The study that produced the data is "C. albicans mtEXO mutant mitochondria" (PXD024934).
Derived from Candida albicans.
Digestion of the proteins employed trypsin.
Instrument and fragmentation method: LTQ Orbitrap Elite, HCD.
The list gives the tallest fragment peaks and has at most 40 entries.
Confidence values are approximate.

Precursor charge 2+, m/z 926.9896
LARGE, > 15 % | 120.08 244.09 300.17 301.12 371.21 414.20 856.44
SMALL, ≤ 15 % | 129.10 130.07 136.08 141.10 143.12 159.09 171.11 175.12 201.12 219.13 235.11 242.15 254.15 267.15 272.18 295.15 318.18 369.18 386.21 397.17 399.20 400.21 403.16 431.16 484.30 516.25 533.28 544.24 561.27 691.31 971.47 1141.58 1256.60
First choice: LWALLDGIDPPENMIR [99%]
Elemental formula: C84H133N21O24S
Error: +5.0 ppm
Cleavages seen: 9 of 15
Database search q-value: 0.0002
Protein: Membrane-bound O-acyltransferase GUP1 (GUP1, Q5AKZ2)
Peak identities: 159.09 immonium W; 175.12 y1; 272.18 a2; 300.17 b2; 371.21 b3; 484.30 b4; 533.28 y4; 856.44 y7; 971.47 y8; 1141.58 y10; 1256.60 y11